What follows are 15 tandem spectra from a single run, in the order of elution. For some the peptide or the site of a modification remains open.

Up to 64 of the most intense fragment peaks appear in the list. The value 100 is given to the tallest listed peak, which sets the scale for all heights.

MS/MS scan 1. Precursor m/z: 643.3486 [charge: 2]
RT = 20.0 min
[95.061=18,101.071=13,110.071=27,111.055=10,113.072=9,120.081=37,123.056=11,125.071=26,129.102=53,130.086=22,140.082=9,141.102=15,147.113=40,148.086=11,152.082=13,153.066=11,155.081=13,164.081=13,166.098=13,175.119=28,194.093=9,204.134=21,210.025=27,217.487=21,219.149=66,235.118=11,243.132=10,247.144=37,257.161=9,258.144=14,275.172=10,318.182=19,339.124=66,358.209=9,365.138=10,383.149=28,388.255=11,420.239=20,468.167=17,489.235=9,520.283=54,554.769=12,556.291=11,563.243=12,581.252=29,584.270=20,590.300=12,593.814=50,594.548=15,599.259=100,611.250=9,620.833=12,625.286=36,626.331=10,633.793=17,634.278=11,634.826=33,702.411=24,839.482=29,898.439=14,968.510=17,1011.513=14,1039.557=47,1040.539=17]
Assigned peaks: 147.113 (y1+), 275.172 (y2+), 388.255 (y3+), 702.411 (y5+), 839.482 (y6+), 420.239 (y6++), 968.510 (y7+), 1039.557 (y8+), 520.283 (y8++), 593.814 (y9++), 247.144 (b2+), 318.182 (b3+), 898.439 (b7+), 1011.513 (b8+), 129.102 (y1-H2O+), 130.086 (y1-NH3+), 257.161 (y2-H2O+), 258.144 (y2-NH3+), 219.149 (a2+), 634.826 (p-NH3++), 101.071 (imm Q), 110.071 (imm H), 120.081 (imm F)
Candidate: VFAEHKE(+57.02)IQK
Chance of being right: 50%
Alternative assignments: VFAEHK(+57.02)EIQK, probability 20%

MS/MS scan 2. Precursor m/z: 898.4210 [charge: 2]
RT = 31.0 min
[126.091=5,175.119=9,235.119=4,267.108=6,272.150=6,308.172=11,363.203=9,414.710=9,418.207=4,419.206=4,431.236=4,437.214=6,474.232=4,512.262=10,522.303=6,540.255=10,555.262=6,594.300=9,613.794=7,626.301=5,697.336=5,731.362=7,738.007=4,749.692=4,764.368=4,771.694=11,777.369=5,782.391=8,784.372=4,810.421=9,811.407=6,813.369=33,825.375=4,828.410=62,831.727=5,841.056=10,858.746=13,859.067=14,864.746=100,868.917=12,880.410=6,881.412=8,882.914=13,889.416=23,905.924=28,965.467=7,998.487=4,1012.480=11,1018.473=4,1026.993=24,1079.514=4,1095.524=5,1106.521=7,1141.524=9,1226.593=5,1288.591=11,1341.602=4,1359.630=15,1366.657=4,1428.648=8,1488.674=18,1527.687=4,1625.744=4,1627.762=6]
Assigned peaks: 175.119 (y1+), 418.207 (y3+), 555.262 (y4+), 626.301 (y5+), 697.336 (y6+), 810.421 (y7+), 1012.480 (y9+), 1141.524 (y10+), 1288.591 (y11+), 1359.630 (y12+), 1488.674 (y13+), 1625.744 (y14+), 813.369 (y14++), 308.172 (b2+), 437.214 (b3+), 419.206 (b3-H2O+), 889.416 (p-H2O++)
Candidate: (+42.01)-KHEAFESDLAAHQDR
Chance of being right: 80%
Alternative assignments: K(+42.01)HEAFESDLAAHQDR, probability 10%

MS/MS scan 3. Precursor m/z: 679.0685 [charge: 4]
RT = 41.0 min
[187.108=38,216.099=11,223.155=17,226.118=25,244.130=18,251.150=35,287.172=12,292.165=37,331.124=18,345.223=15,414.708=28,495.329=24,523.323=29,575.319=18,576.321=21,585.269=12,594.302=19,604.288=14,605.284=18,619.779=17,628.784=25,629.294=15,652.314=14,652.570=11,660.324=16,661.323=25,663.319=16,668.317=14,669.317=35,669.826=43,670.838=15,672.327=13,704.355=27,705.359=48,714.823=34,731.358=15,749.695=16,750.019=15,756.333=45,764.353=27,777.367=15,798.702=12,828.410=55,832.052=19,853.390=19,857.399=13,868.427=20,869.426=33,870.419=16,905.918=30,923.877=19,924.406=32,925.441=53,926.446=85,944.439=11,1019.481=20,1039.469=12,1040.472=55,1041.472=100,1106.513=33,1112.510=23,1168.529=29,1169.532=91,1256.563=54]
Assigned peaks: 594.302 (y5+), 731.358 (y6+), 828.410 (y7+), 414.708 (y7++), 714.823 (y12++), 764.353 (y13++), 857.399 (y14++), 905.918 (y15++), 604.288 (y15+++), 749.695 (y20+++), 798.702 (y21+++), 629.294 (b16+++), 605.284 (y10-NH3++), 1168.529 (b10-H2O+), 1169.532 (b10-NH3+), 585.269 (b10-NH3++), 292.165 (a2+)
Candidate: (+57.02)-VYM(+15.99)GHGGKPWVSDFNHPHYQAGR
Chance of being right: 15%
Alternative assignments: VYM(+15.99)GH(+57.02)GGKPWVSDFNHPHYQAGR, probability 10%; VYM(+15.99)GHGGK(+57.02)PWVSDFNHPHYQAGR, probability 5%

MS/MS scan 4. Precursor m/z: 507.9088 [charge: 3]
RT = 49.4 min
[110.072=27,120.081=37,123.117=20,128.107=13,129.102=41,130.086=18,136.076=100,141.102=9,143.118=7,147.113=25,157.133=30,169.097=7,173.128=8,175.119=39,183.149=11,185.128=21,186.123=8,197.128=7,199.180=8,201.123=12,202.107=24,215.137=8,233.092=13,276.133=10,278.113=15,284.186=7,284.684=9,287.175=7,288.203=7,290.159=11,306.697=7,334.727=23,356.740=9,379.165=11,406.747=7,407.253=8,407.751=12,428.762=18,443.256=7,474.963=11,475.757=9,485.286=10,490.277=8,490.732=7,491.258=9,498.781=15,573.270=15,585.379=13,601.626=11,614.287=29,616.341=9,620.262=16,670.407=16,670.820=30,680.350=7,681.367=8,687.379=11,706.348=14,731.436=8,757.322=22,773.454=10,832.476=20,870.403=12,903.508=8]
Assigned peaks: 175.119 (y1+), 620.262 (y5+), 757.322 (y6+), 379.165 (y6++), 870.403 (y7+), 573.270 (y9++), 278.113 (b2+), 490.732 (y8-H2O++), 614.287 (y10-NH3++), 670.820 (y11-H2O++), 110.072 (imm H), 120.081 (imm F), 136.076 (imm Y)
Candidate: YNVFQIHSDS(+27.99)QR
Chance of being right: 45%
Alternative assignments: YNVFQIHS(+27.99)DSQR, probability 45%
Taxon: Mus musculus

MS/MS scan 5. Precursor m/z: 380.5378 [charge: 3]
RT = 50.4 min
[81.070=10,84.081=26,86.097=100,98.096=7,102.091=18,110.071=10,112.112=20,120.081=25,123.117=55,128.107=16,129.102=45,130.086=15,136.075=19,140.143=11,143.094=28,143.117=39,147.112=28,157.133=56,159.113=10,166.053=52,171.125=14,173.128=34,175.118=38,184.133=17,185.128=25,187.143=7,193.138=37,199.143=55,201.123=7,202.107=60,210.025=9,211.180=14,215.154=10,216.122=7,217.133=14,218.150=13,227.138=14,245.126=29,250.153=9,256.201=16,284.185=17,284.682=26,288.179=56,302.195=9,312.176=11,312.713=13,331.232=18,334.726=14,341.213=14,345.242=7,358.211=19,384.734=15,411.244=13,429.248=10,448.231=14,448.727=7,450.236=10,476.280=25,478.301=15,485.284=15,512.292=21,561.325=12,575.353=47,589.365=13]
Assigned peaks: 175.118 (y1+), 312.176 (y2+), 411.244 (y3+), 512.292 (y4+), 227.138 (b2+), 448.231 (y7-H2O++), 448.727 (y7-NH3++), 199.143 (a2+), 86.097 (imm L/I), 110.071 (imm H)
Candidate: (+26.02)-SIQC(+57.02)LTVHR
Chance of being right: 35%

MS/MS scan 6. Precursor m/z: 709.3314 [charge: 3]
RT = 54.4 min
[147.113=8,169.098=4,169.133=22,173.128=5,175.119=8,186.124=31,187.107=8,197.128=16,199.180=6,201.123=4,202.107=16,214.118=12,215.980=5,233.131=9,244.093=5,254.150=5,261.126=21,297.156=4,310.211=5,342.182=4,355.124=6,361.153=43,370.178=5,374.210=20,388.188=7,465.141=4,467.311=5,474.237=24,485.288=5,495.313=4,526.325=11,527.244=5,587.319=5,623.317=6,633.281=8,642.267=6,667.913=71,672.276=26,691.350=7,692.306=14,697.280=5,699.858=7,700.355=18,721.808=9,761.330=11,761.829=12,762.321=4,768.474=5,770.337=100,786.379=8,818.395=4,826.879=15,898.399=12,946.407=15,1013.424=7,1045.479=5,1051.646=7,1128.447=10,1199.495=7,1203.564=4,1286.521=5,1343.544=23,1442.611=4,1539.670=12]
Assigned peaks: 147.113 (y1+), 633.281 (y5+), 770.337 (y6+), 898.399 (y8+), 1013.424 (y9+), 1128.447 (y10+), 1199.495 (y11+), 1286.521 (y12+), 1343.544 (y13+), 672.276 (y13++), 1442.611 (y14+), 721.808 (y14++), 1539.670 (y15+), 826.879 (y16++), 214.118 (b2+), 361.153 (b3+), 474.237 (b4+), 587.319 (b5+), 761.330 (y15-H2O++), 761.829 (y15-NH3++), 297.156 (b3-CH4SO+), 186.124 (a2+), 169.133 (int PV-CO), 197.128 (int PV), 233.131 (int M(+15.99)L-CO), 244.093 (int S(+27.99)Q), 254.150 (int PVG), 261.126 (int M(+15.99)L), 310.211 (int LPV), 374.210 (int M(+15.99)LL), 527.244 (int PVGSAD)
Candidate: NVM(+15.99)LLPVGSADDGAHS(+27.99)QNEK
Chance of being right: 80%

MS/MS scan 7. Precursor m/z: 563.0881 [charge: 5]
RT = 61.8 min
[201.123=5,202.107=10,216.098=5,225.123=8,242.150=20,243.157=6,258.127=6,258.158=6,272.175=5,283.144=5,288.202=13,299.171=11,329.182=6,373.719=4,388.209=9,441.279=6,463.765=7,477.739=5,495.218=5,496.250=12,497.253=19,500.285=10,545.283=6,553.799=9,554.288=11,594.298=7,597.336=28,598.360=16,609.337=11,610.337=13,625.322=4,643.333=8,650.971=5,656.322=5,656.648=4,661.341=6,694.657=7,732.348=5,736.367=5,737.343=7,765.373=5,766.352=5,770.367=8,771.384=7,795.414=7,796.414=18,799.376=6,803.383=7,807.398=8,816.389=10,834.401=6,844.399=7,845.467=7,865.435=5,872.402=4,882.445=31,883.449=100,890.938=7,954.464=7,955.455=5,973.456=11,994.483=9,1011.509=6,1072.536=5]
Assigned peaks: 872.402 (y8+), 973.456 (y9+), 1072.536 (y10+), 834.401 (y15++), 890.938 (y16++), 594.298 (y16+++), 656.322 (y17+++), 388.209 (b3+), 661.341 (b6+), 845.467 (b8+), 803.383 (b21+++), 955.455 (y9-H2O+), 643.333 (b6-H2O+)
Candidate: LHHVSSLAWLDEHTLVTTS(+27.99)HDASVK
Chance of being right: 20%
Alternative assignments: LHHVSSLAWLDEHTLVTTSHDAS(+27.99)VK, probability 20%

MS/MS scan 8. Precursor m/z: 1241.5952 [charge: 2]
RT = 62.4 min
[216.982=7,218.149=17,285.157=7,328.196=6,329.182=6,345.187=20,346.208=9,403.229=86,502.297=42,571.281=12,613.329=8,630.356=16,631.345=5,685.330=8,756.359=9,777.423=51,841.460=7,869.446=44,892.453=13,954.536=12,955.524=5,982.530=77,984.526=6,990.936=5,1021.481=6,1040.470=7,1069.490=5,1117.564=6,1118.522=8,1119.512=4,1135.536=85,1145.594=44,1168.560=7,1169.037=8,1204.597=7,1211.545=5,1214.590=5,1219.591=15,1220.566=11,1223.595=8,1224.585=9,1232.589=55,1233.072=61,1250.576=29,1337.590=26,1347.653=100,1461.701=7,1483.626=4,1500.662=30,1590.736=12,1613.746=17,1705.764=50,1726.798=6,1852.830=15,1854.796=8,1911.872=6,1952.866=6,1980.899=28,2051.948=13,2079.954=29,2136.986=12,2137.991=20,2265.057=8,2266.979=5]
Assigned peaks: 218.149 (y2+), 346.208 (y3+), 403.229 (y4+), 502.297 (y5+), 630.356 (y6+), 777.423 (y7+), 892.453 (y8+), 1021.481 (y9+), 1135.536 (y10+), 1250.576 (y11+), 1337.590 (y12+), 1500.662 (y13+), 1613.746 (y14+), 1726.798 (y15+), 1911.872 (y17+), 2137.991 (y19+), 1069.490 (y19++), 345.187 (b3+), 571.281 (b5+), 685.330 (b6+), 756.359 (b7+), 869.446 (b8+), 982.530 (b9+), 1145.594 (b10+), 1347.653 (b12+), 1461.701 (b13+), 1590.736 (b14+), 1705.764 (b15+), 1852.830 (b16+), 1980.899 (b17+), 990.936 (b17++), 2079.954 (b18+), 1040.470 (b18++), 2136.986 (b19+), 2265.057 (b20+), 1168.560 (b21++), 328.196 (y3-H2O+), 329.182 (y3-NH3+), 613.329 (y6-NH3+), 1118.522 (y10-NH3+), 1483.626 (y13-NH3+), 954.536 (a9+), 1232.589 (p-H2O++), 1233.072 (p-NH3++), 285.157 (int QVG)
Candidate: TSRPENAIIYSN(+0.98)NEDFQVGQAK
Chance of being right: 99%
Explained intensity: 89%
Bond coverage: 18 of 21
Taxon: Mus musculus
Order taken from the database: T1-R3, P4-E5

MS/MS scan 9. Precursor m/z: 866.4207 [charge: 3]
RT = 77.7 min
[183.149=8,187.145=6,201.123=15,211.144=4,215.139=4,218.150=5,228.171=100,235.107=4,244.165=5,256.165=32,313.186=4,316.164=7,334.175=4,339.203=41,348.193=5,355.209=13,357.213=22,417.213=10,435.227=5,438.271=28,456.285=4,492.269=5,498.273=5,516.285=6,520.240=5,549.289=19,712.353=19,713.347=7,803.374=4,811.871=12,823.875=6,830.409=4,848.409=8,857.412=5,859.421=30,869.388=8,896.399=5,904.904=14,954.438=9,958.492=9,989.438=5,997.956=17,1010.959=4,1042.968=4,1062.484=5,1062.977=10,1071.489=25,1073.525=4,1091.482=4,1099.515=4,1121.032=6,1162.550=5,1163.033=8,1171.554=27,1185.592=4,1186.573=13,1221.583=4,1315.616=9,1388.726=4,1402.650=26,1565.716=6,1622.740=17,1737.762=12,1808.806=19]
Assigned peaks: 218.150 (y2+), 355.209 (y3+), 492.269 (y4+), 549.289 (y5+), 712.353 (y6+), 859.421 (y7+), 958.492 (y8+), 1186.573 (y10+), 1315.616 (y11+), 1402.650 (y12+), 1565.716 (y13+), 1622.740 (y14+), 811.871 (y14++), 1737.762 (y15+), 869.388 (y15++), 1808.806 (y16+), 904.904 (y16++), 954.438 (y17++), 997.956 (y18++), 1071.489 (y19++), 1121.032 (y20++), 1171.554 (y21++), 256.165 (b2+), 357.213 (b3+), 456.285 (b4+), 201.123 (y2-NH3+), 896.399 (y16-NH3++), 989.438 (y18-NH3++), 1062.484 (y19-H2O++), 1062.977 (y19-NH3++), 1162.550 (y21-H2O++), 1163.033 (y21-NH3++), 339.203 (b3-H2O+), 438.271 (b4-H2O+), 228.171 (a2+), 235.107 (int FS), 316.164 (int VFS-H2O), 334.175 (int VFS), 348.193 (int TVF), 435.227 (int TVFS)
Candidate: (+57.02)-VVTVFSVADGYSENNVFYGHHAK
Chance of being right: 65%

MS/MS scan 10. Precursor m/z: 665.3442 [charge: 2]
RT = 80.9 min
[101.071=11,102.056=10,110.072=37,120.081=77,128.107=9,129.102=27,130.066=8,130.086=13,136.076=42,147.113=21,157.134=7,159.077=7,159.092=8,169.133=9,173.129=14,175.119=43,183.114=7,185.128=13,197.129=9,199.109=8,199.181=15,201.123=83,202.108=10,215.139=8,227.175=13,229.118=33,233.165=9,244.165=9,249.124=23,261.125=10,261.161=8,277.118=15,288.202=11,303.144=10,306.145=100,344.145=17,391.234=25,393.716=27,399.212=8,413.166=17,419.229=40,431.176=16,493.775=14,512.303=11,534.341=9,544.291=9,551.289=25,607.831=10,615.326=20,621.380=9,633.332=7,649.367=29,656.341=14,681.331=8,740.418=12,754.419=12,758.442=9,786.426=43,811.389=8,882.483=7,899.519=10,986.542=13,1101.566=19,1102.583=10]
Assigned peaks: 175.119 (y1+), 288.202 (y2+), 534.341 (y4+), 649.367 (y5+), 786.426 (y6+), 393.716 (y6++), 899.519 (y7+), 986.542 (y8+), 493.775 (y8++), 1101.566 (y9+), 551.289 (y9++), 607.831 (y10++), 229.118 (b2+), 344.145 (b3+), 431.176 (b4+), 882.483 (y7-NH3+), 413.166 (b4-H2O+), 201.123 (a2+), 656.341 (p-H2O++), 110.072 (imm H), 120.081 (imm F)
Candidate: DLDSLHS(+27.99)FVLR
Chance of being right: 90%
Explained intensity: 46%
Bond coverage: 9 of 10
Taxon: Mus musculus
Order taken from the database: F8-V9

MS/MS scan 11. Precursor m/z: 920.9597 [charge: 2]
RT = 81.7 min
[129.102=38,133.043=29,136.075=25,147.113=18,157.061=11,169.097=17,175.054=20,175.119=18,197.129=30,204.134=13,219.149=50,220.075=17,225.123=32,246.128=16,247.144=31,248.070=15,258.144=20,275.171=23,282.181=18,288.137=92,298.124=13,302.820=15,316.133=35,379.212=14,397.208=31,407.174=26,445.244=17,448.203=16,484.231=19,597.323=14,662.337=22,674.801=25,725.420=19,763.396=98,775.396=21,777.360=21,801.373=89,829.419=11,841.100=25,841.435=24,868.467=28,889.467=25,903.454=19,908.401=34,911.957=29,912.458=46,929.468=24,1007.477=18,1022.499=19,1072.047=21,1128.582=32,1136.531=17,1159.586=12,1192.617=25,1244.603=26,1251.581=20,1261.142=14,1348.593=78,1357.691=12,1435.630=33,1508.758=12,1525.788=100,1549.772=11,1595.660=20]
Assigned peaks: 147.113 (y1+), 275.171 (y2+), 801.373 (y7+), 929.468 (y8+), 1244.603 (y11+), 1357.691 (y12+), 1525.788 (y14+), 763.396 (y14++), 316.133 (b2+), 912.458 (b8+), 129.102 (y1-H2O+), 258.144 (y2-NH3+), 1508.758 (y14-NH3+), 298.124 (b2-H2O+), 175.054 (a1+), 288.137 (a2+), 911.957 (p-H2O++), 282.181 (int IPA), 397.208 (int PALD), 597.323 (int PALDSL), 133.043 (imm C(cam))
Candidate: (+42.01)-C(+57.02)IPALDSLKPANEDQK
Chance of being right: 40%

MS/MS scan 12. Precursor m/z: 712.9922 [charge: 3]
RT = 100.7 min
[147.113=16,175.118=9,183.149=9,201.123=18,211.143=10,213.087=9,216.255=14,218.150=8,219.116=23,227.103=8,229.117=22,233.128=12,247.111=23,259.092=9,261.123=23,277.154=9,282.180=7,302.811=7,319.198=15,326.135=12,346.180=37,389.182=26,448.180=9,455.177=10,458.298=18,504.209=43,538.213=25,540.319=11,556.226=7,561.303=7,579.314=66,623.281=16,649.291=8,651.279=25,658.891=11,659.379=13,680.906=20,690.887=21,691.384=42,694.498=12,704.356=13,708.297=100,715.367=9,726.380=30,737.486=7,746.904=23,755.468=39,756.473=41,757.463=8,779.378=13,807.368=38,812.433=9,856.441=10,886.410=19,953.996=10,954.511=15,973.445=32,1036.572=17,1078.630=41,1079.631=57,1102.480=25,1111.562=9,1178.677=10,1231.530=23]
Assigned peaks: 147.113 (y1+), 218.150 (y2+), 319.198 (y3+), 579.314 (y5+), 726.380 (y6+), 886.410 (y7+), 973.445 (y8+), 1102.480 (y9+), 1231.530 (y10+), 261.123 (b2+), 389.182 (b3+), 504.209 (b4+), 651.279 (b5+), 708.297 (b6+), 807.368 (b7+), 201.123 (y2-NH3+), 561.303 (y5-H2O+), 233.128 (a2+), 623.281 (a5+), 229.117 (int VE), 259.092 (int EE), 448.180 (int QDFG)
Candidate: (+26.02)-YAQDFGVVEESC(+57.02)FPYTAK
Chance of being right: 90%
Explained intensity: 45%
Bond coverage: 15 of 17
Taxon: Mus musculus
Order taken from the database: Y1-A2, P14-Y15

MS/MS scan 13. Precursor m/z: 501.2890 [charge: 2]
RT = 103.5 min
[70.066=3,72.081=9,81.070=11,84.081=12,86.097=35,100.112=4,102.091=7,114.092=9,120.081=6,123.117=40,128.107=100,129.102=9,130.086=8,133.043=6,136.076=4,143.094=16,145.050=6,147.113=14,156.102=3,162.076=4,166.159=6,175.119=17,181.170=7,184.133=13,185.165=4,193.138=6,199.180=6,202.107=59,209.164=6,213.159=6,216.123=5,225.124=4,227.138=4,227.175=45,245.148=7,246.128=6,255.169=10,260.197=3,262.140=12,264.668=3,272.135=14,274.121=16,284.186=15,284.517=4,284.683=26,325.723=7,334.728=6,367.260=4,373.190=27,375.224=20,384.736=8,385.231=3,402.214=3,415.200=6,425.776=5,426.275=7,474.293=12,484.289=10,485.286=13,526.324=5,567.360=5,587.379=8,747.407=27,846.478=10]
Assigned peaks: 147.113 (y1+), 262.140 (y2+), 375.224 (y3+), 474.293 (y4+), 587.379 (y5+), 747.407 (y6+), 846.478 (y7+), 156.102 (b1+), 255.169 (b2+), 415.200 (b3+), 129.102 (y1-H2O+), 130.086 (y1-NH3+), 128.107 (a1+), 227.175 (a2+), 185.165 (int LV-CO), 213.159 (int LV), 246.128 (int C(+57.02)L-CO), 274.121 (int C(+57.02)L), 373.190 (int VC(+57.02)L), 72.081 (imm V), 84.081 (imm K-NH3), 86.097 (imm L/I), 133.043 (imm C(cam))
Candidate: (+42.01)-IVC(+57.02)LVLDK
Chance of being right: 90%
Explained intensity: 51%
Bond coverage: 7 of 7
Taxon: Mus musculus
Order taken from the database: none

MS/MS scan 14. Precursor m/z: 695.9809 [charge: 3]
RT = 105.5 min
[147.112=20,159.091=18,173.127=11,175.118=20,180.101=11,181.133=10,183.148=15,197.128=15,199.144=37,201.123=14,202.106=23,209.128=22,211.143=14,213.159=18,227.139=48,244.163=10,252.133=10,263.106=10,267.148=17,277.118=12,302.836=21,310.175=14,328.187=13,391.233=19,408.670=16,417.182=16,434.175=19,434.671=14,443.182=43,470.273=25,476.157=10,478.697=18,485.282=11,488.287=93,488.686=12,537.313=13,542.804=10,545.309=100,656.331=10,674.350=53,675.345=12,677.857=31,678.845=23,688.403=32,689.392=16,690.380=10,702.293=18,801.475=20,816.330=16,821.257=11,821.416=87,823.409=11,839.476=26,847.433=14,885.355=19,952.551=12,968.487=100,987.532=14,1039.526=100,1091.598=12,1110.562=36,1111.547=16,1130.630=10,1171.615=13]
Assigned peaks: 147.112 (y1+), 391.233 (y3+), 488.287 (y4+), 545.309 (y5+), 674.350 (y6+), 821.416 (y7+), 968.487 (y8+), 1039.526 (y9+), 1110.562 (y10+), 227.139 (b2+), 328.187 (b3+), 702.293 (b7+), 816.330 (b8+), 470.273 (y4-H2O+), 209.128 (b2-H2O+), 310.175 (b3-H2O+), 199.144 (a2+), 252.133 (int GPP), 277.118 (int FE)
Candidate: (+42.01)-LATGSDDNC(+57.02)AAFFEGPPFK
Chance of being right: 85%
Explained intensity: 53%
Bond coverage: 13 of 18
Taxon: Mus musculus
Order taken from the database: L1-A2, G4-D7, P17-F18

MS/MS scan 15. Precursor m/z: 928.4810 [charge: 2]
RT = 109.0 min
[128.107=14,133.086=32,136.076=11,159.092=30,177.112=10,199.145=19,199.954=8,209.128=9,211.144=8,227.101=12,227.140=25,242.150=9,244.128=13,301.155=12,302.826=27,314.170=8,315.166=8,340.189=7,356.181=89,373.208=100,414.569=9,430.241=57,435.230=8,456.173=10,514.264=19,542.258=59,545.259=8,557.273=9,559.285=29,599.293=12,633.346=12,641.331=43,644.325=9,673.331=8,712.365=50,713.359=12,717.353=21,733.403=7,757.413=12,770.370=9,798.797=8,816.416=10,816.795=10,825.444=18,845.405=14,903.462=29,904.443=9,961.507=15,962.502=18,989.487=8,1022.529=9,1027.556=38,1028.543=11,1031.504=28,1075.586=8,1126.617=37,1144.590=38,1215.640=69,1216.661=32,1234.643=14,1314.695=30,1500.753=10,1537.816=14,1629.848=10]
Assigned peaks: 373.208 (y3+), 559.285 (y4+), 717.353 (y6+), 816.416 (y7+), 903.462 (y8+), 1031.504 (y9+), 1144.590 (y10+), 1215.640 (y11+), 1314.695 (y12+), 1629.848 (y14+), 227.140 (b2+), 356.181 (b3+), 542.258 (b4+), 641.331 (b5+), 712.365 (b6+), 825.444 (b7+), 209.128 (b2-H2O+), 1022.529 (b9-H2O+), 128.107 (a1+), 199.145 (a2+), 514.264 (a4+), 227.101 (int PE), 242.150 (int IQ), 315.166 (int QSV), 159.092 (imm W)
Candidate: (+42.01)-LAEWVAIQSVSAWPEK
Chance of being right: 90%
Explained intensity: 58%
Bond coverage: 11 of 15
Taxon: Mus musculus
Order taken from the database: L1-A2, S11-A12, P14-K16

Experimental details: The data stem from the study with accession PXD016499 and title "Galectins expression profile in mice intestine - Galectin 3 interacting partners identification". The biological material was derived from Mus musculus. Jejunum enterocyte lysates (Triton X-100/NP40); lactose-agarose pull-down with on-bead trypsin/LysC digestion, or Gal3-His Ni-NTA pull-down, SDS-PAGE band, in-gel digestion, StageTip desalting; nanoLC-MS/MS on Q Exactive HF-X or Orbitrap Fusion. Experimental condition: strain: C57BL/6; material: jejunum enterocytes. The digestion used trypsin. The spectra were recorded with HCD fragmentation.